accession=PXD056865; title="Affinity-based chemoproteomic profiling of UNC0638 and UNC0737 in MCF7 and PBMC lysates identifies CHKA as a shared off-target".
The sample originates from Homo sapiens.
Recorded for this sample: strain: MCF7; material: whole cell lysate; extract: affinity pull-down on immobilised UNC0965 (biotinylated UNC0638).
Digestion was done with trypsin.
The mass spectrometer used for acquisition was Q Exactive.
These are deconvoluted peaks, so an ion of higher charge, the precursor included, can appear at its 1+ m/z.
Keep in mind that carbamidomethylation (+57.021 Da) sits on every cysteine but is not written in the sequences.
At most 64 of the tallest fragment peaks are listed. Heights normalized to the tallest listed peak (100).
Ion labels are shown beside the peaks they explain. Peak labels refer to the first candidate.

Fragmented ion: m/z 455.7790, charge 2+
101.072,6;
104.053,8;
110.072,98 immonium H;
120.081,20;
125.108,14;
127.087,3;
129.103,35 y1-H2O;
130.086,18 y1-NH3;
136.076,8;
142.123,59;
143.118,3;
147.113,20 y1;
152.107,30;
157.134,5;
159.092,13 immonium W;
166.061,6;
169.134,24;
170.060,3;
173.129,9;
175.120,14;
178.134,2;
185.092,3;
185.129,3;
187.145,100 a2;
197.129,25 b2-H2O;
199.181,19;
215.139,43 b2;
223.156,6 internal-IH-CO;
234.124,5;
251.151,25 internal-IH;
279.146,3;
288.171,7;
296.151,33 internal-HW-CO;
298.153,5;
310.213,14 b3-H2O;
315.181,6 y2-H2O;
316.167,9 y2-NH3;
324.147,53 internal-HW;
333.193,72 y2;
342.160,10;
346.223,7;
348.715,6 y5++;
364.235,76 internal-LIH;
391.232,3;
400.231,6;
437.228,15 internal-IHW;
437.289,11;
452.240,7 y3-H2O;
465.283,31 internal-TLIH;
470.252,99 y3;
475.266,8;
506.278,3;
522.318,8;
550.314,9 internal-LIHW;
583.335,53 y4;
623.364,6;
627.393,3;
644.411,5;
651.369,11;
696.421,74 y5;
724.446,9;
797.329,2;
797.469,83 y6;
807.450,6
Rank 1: LTLIHWK
Certainty: confident, 99%
Alternative assignments: none found
Modified residues: none
Error: -0.2 ppm
Cleavages seen: 6 of 6
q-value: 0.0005
From protein: F-box/LRR-repeat protein 6 (FBXL6, Q8N531)
Observed mass: 909.543 Da
Residues the ladder does not order: none